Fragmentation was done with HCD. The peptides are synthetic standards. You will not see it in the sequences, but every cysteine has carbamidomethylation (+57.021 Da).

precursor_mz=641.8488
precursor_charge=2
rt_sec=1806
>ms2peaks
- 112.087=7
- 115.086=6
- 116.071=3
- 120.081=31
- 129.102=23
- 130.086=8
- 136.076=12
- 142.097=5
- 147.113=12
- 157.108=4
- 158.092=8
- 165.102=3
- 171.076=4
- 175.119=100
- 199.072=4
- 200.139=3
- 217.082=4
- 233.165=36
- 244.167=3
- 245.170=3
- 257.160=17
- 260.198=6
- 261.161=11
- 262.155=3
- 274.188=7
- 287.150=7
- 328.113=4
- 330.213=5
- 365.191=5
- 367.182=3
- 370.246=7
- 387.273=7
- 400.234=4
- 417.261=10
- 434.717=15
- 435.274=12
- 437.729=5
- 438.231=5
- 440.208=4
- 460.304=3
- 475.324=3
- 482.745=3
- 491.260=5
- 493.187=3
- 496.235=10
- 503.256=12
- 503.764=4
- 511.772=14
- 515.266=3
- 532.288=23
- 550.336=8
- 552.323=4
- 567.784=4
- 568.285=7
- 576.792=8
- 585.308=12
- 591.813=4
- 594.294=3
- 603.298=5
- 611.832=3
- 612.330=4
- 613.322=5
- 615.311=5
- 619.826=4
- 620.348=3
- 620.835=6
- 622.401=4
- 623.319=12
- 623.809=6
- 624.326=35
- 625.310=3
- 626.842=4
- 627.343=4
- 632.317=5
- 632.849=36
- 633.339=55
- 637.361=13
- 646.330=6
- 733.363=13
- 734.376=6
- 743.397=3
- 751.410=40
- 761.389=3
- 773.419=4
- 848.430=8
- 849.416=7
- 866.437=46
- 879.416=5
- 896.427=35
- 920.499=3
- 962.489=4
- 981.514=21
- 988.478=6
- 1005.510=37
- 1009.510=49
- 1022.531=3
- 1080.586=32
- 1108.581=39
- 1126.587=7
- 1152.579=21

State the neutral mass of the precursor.
1281.683 Da, from (m/z − 1.00728) × 2.

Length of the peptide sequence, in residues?
10 residues long.

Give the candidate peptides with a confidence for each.
LFRDNSYLVR
Estimated confidence: 0.99

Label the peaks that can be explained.
- 112.087: immonium R-NH3
- 120.081: immonium F
- 136.076: immonium Y
- 157.108: y1-H2O
- 158.092: y1-NH3
- 175.119: y1
- 233.165: a2
- 257.160: y2-NH3
- 261.161: b2
- 274.188: y2
- 367.182: b6++
- 370.246: y3-NH3
- 387.273: y3
- 400.234: b3-NH3
- 417.261: b3
- 440.208: b7-NH3++
- 503.256: y8-NH3++
- 511.772: y8++
- 515.266: b4-NH3
- 532.288: b4
- 550.336: y4
- 576.792: y9-NH3++
- 585.308: y9++
- 632.849: parent-H2O++
- 633.339: parent-NH3++
- 637.361: y5
- 646.330: b5
- 733.363: b6
- 751.410: y6
- 848.430: y7-H2O
- 849.416: y7-NH3
- 866.437: y7
- 896.427: b7
- 981.514: a8
- 1005.510: y8-NH3
- 1009.510: b8
- 1022.531: y8
- 1080.586: a9
- 1108.581: b9
- 1152.579: y9-NH3

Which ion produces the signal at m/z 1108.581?
The signal at m/z 1108.581 is annotated b9: the first 9 residues (LFRDNSYLV), charge 1+.